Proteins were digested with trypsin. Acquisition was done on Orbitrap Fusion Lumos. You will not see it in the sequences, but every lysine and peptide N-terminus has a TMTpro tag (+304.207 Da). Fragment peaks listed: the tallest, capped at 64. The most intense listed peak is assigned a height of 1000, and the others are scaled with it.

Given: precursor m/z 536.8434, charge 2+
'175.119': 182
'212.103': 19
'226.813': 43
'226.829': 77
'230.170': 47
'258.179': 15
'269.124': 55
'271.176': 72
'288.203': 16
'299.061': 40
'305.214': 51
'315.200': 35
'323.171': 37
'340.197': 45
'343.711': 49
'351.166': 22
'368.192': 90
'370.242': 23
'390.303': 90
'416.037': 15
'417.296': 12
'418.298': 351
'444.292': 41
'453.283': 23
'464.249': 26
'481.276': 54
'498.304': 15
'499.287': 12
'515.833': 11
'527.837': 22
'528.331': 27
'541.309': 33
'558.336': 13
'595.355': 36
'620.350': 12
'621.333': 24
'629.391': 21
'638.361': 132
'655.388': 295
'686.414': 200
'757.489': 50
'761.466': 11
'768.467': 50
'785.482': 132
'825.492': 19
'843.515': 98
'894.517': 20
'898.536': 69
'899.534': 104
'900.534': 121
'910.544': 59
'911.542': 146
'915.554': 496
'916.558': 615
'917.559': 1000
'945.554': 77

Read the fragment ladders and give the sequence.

Precursor (2+) at m/z 536.8434: neutral mass 1071.672 Da.

y series, read from the C-terminus, beginning at water plus a proton (19.018):
y1 175.119: +156.101 = R
y2 288.203: +113.084 = L/I
y 444.292: +156.089 = maybe R, or G + V; order not shown
y 558.336: +114.044 = N
y 655.388: +97.052 = P
Remaining mass between the last y ion and MH+: 417.29 = L/I with the terminal +304.21

For the b series, read from the N-terminus and start from a proton (1.007):
b1 418.298: +417.291 = L/I with the terminal +304.21
b3 629.391: +211.093 = maybe N + P; order not shown
b4 686.414: +57.023 = G
b5 785.482: +99.068 = V
From the last b ion up to MH+ less water: 269.19 = maybe L/I + R; order not shown

The peptide LPNGVLR is the match, with a theoretical mass of 1071.673 Da. Caveat: nothing in these steps tells L from I.

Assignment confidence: secure
Peak identities: y1 (175.119), y2 (288.203), y4 (444.292), y5 (558.336), y6 (655.388), b1 (418.298), b3 (629.391), b4 (686.414), b5 (785.482), y2-NH3 (271.176), y3-NH3 (370.242), y5-NH3 (541.309), y6-NH3 (638.361), a1 (390.303), a5 (757.489), precursor-H2O^2 (527.837), precursor-NH3^2 (528.331), int PNG (269.124), int PNGV (368.192), int PNGVL (481.276), intact tag (305.214)